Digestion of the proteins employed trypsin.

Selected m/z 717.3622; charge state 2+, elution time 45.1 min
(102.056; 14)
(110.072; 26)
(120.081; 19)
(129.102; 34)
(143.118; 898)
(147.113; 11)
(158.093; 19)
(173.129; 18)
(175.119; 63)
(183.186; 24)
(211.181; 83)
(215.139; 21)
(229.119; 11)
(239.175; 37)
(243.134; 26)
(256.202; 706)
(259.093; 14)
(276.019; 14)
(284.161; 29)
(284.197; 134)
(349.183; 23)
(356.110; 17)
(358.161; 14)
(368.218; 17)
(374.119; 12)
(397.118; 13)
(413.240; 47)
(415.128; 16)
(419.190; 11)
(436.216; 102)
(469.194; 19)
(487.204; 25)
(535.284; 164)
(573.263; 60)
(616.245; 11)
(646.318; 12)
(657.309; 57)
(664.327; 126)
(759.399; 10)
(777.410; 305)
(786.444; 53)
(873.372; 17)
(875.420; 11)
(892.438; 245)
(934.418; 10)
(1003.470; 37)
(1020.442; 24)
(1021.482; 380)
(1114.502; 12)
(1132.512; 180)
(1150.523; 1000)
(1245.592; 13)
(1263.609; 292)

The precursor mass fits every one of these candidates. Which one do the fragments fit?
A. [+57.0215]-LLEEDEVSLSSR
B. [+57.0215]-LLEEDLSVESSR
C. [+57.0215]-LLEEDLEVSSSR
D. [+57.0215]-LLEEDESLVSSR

C, which is [+57.0215]-LLEEDLEVSSSR. Matched b and y ions: 10 for A, 11 for B, 13 for C and 11 for D.

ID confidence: 0.85
Ions assigned:
- y1, 175.119
- y3, 349.183
- y4, 436.216
- y5, 535.284
- y6, 664.327
- y7, 777.410
- y8, 892.438
- y9, 1021.482
- y10, 1150.523
- y11, 1263.609
- b2, 284.197
- b3, 413.240
- b5, 657.309
- y1-NH3, 158.093
- y4-NH3, 419.190
- y6-H2O, 646.318
- y7-H2O, 759.399
- y9-H2O, 1003.470
- y10-H2O, 1132.512
- y11-H2O, 1245.592
- a1, 143.118
- a2, 256.202
- int. LE-CO, 215.139
- int. DL, 229.119
- int. LE, 243.134
- int. EE, 259.093
- int. EED-H2O, 356.110
- int. EDL, 358.161
- int. EED, 374.119
- int. LEED, 487.204
- immonium E, 102.056